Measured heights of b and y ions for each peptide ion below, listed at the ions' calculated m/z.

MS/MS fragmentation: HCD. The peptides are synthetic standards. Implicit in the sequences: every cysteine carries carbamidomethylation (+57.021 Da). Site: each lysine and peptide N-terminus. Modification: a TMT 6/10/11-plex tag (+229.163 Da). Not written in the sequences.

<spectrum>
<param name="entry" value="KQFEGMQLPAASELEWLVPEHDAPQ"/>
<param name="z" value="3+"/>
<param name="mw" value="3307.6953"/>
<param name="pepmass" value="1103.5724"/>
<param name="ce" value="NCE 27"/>
<peak_mz>147.076 244.129 315.166 358.247 496.302 524.813 567.252 587.428 590.333 654.363 710.905 759.431 793.348 794.950 830.468 873.984 892.416 938.506 944.957 991.598 995.048 1005.500 1059.569 1152.609 1179.660 1191.579 1209.151 1258.685 1307.718 1320.622 1371.733 1420.802 1433.706 1497.775 1533.294 1649.781 1888.908</peak_mz>
<i>10 310 30 10 40 10 70 10 30 280 1000 30 1000 160 270 100 280 200 130 20 230 140 430 290 20 110 440 700 40 60 20 140 30 20 90 20 20</i>
<ion>"y1" "y2" "y3" "b2++" "b4++" "b5++" "y5" "b1" "b6++" "b7++" "b8++" "b9++" "y7" "b10++" "b11++" "b12++" "y8" "b13++" "y17++" "b4" "b14++" "y9" "b15++" "b16++" "b6" "y10" "b17++" "b18++" "b7" "y11" "b20++" "b8" "y12" "b22++" "b23++" "y14" "y17"</ion>
</spectrum>

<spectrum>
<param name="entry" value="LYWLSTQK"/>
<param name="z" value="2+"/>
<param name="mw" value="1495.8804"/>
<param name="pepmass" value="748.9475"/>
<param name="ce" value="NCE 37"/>
<peak_mz>343.254 376.276 504.334 506.318 605.382 692.414 805.481 892.513 991.577 993.561 1121.619 1154.641</peak_mz>
<i>680 300 160 520 160 1000 400 80 140 30 30 150</i>
<ion>"b1" "y1" "y2" "b2" "y3" "y4" "b4" "b5" "y6" "b6" "b7" "y7"</ion>
</spectrum>

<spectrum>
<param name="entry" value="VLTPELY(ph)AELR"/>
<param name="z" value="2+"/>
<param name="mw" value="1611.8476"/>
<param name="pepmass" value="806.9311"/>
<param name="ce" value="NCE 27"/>
<peak_mz>175.119 288.203 329.239 442.323 543.370 769.466 844.396 882.550 1070.492 1125.579 1171.539 1196.617 1284.624 1325.659 1438.743</peak_mz>
<i>400 740 760 570 1000 170 170 80 870 70 310 70 400 350 170</i>
<ion>"y1" "y2" "b1" "b2" "b3" "b5" "y6" "b6" "y8" "b7" "y9" "b8" "y10" "b9" "b10"</ion>
</spectrum>

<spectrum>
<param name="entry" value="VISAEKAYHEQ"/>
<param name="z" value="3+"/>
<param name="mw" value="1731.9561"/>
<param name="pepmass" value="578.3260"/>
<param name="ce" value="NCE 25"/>
<peak_mz>147.076 276.119 329.239 413.178 442.323 502.772 543.850 567.293 576.241 646.328 647.278 660.900 702.870 729.434 793.951</peak_mz>
<i>96 154 38 308 19 58 212 19 77 19 38 1000 38 615 115</i>
<ion>"y1" "y2" "b1" "y3" "b2" "y6++" "b6++" "y7++" "y4" "y9++" "y5" "b8++" "y10++" "b5" "b10++"</ion>
</spectrum>

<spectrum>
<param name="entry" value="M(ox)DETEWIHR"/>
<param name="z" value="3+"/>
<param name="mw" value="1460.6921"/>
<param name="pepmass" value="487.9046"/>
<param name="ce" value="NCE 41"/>
<peak_mz>156.593 175.119 306.174 312.178 377.206 425.262 492.233 611.341 621.275 740.384 841.432 851.365</peak_mz>
<i>110 1000 30 750 190 700 450 570 260 200 70 100</i>
<ion>"y2++" "y1" "y4++" "y2" "b1" "y3" "b2" "y4" "b3" "y5" "y6" "b5"</ion>
</spectrum>